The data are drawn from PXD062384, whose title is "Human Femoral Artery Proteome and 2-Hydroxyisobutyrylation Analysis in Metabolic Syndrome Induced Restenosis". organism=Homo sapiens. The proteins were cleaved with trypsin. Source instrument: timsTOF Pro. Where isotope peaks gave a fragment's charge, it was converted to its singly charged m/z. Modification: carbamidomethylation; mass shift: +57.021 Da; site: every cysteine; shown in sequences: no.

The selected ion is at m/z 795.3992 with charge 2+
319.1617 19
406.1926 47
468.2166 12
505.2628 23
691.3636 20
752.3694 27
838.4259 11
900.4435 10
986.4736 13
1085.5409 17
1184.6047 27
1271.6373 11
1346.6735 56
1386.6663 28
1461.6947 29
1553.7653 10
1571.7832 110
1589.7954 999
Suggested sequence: KDHSGQVFSVVSN[Deamidated]GK
Posterior probability: 0.99
Modified residues: deamidation on N13; Chemical formula: C68H108N20O24; Precursor mass error: -0.4 ppm; Explained intensity: 91%; Cleavages seen: 10 of 14; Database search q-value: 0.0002; Source protein: Thrombospondin-1 (THBS1, P07996); Taxon: Homo sapiens; Measured neutral mass: 1588.784 Da; Order not fixed by the main ion series: H3-S4, G5-V7, G14-K15
What each peak is:
319.1617 y3
406.1926 y4
468.2166 b4
505.2628 y5
691.3636 y7
752.3694 b7
838.4259 y8
986.4736 b9
1085.5409 b10
1184.6047 b11
1271.6373 b12
1346.6735 y13
1386.6663 b13
1461.6947 y14
1589.7954 prec